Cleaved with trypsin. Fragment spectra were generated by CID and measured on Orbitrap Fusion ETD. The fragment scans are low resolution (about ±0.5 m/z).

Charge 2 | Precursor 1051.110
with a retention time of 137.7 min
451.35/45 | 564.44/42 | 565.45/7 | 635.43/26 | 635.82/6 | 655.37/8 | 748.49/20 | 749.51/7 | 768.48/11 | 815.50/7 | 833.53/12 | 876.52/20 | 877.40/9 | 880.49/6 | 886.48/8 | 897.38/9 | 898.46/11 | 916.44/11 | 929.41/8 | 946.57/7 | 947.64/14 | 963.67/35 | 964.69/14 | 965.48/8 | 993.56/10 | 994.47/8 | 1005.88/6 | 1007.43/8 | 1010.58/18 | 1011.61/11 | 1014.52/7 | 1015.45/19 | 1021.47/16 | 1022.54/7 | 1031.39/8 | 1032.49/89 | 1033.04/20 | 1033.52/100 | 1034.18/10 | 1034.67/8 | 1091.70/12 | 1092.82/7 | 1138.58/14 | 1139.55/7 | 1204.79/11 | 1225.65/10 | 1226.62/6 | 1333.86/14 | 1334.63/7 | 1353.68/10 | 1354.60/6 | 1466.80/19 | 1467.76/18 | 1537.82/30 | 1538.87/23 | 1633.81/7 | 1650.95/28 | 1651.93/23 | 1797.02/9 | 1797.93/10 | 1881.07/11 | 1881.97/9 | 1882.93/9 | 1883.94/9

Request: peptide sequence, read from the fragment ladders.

The precursor is at m/z 1051.110, its charge is 2+, and its neutral mass is 2100.205 Da.

We read the y series from the C-terminus, starting from water plus a proton (19.018):
y1 451.35: +432.33 = K(+304.21)
y2 564.44: +113.09 = L/I
y3 635.43: +70.99 = A
y4 748.49: +113.06 = L/I
y5 876.52: +128.03 = Q
y6 963.67: +87.15 = S
y7 1091.70: +128.03 = Q
y8 1204.79: +113.09 = L/I
y9 1333.86: +129.07 = E
The last y ion falls 767.35 short of MH+, which corresponds to a gap (residues unknown)

The b-ion series, read from the N-terminus, with a start of 1.007 (one proton):
b ion 655.37: +654.36 = a gap (residues unknown)
b ion 768.48: +113.11 = L/I
b ion 897.38: +128.90 = E
b ion 1010.58: +113.20 = L/I
b ion 1138.58: +128.00 = Q
b ion 1225.65: +87.07 = S
b ion 1353.68: +128.03 = Q
b ion 1466.80: +113.12 = L/I
b ion 1537.82: +71.02 = A
b ion 1650.95: +113.13 = L/I
MH+ - H2O - last b ion: 432.25 = K(+304.21)

Reading, N- to C-terminus: [gap 654.36]LELQSQLALK[+304.2054] (unresolved stretches are given as masses). Any L could be I.

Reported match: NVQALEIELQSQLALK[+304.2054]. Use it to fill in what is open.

654.36: NVQALE, 654.334 by calculation
The peptide's calculated mass is 2100.210 Da.

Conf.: almost certain, 99%
Fragment matches:
  451.35 y1
  564.44 y2
  963.67 y6
  1537.82 b14
  1650.95 b15
  635.43 y3
  1651.93 b15 13C
  1538.87 b14 13C
  748.49 y4
  876.52 y5
  1466.80 b13
  1467.76 b13 13C
  1010.58 b9
  1333.86 y9
  1138.58 b10
  964.69 y6 13C
  1091.70 y7
  768.48 b7
  1204.79 y8
  1011.61 b9 13C
  1225.65 b11
  993.56 b9-17
  1353.68 b12
  897.38 b8
  877.40 y5 13C
  655.37 b6
  1633.81 b15-17
  1092.82 y7 13C
  946.57 y6-17
  565.45 y2 13C
  749.51 y4 13C
  1139.55 b10 13C
  1226.62 b11 13C
  1354.60 b12 13C
  880.49 b8-17